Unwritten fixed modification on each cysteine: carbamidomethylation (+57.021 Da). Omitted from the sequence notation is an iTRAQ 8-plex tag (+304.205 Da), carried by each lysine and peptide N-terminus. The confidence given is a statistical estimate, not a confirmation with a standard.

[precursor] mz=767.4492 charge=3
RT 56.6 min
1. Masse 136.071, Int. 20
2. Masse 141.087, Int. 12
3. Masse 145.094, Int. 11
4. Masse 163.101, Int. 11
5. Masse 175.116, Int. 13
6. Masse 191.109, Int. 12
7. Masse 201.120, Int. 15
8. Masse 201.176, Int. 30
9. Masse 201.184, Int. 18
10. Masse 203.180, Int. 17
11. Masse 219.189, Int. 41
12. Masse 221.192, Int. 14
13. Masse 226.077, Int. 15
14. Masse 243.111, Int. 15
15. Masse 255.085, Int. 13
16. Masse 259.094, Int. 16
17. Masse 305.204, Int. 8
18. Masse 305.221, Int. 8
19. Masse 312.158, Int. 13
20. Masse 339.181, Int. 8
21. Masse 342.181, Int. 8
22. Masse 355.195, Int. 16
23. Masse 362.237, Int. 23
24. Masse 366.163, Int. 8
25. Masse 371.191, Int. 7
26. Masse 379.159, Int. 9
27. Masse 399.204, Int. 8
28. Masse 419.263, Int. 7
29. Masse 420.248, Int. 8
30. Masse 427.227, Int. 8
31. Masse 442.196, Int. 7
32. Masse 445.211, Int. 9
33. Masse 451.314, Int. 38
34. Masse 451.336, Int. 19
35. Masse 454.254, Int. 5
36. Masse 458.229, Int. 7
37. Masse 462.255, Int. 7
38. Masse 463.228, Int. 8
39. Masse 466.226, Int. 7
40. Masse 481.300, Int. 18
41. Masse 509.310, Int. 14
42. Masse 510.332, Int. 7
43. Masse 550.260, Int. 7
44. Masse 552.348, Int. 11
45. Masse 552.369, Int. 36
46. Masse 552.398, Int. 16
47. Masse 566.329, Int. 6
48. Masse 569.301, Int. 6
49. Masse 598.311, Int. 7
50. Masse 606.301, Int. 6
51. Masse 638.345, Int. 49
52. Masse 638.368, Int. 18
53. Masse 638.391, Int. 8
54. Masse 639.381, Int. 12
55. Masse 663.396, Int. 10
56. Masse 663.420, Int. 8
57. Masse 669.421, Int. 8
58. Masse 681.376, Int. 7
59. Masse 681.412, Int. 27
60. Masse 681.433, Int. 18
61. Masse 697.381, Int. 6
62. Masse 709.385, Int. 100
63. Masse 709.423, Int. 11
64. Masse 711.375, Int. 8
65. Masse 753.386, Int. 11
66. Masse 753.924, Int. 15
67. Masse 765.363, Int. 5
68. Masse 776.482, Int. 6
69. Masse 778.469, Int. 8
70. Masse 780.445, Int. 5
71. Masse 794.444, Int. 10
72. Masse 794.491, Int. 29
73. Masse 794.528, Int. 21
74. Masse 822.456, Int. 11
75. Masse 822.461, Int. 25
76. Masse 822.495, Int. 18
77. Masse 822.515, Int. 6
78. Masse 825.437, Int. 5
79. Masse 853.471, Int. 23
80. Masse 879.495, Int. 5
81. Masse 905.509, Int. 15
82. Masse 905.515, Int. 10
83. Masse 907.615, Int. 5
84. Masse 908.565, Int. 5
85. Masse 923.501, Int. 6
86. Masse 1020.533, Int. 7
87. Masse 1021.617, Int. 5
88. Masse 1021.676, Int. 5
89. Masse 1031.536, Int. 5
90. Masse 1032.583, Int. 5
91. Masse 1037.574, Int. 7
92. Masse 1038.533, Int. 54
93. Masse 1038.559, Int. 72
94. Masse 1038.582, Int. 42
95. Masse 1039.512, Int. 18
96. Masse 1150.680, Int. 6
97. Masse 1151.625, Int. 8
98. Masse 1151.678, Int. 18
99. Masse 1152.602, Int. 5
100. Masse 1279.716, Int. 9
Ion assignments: 362.237 b1, 451.314 y1, 481.300 a2, 509.310 b2, 552.369 y2, 566.329 y7-H2O++, 638.345 b3, 663.396 y3-H2O, 681.412 y3, 709.385 b4, 776.482 y4-H2O, 794.491 y4, 822.461 b5, 905.509 b6-H2O, 923.501 b6, 1020.533 b7-H2O, 1021.617 y6, 1038.533 b7, 1151.625 b8
Assignment: GFEALTDIQNLLETK
Confidence: 99%
Not ruled out: none found
Modifications: only the fixed ones
Chemical formula: C89[13C]14H170N24[15N]2O32
Calculated monoisotopic mass: 2299.2885 Da
Error: +16.2 ppm
Backbone bonds with an ion: 13 of 14
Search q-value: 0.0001
Source protein: Poly [ADP-ribose] polymerase (Ahy_A06g026358, A0A445CK95)
Position in protein: 683-697
Taxon: Arachis hypogaea
Precursor neutral mass: 2299.326 Da

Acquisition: Material from Arachis hypogaea was analysed. The sample: run type: fraction series; material: shell; extract: high-pH reversed-phase peptide fraction; itraq channels: mixed treatment conditions. Digestion protease: trypsin. Spectra were acquired on TripleTOF 5600.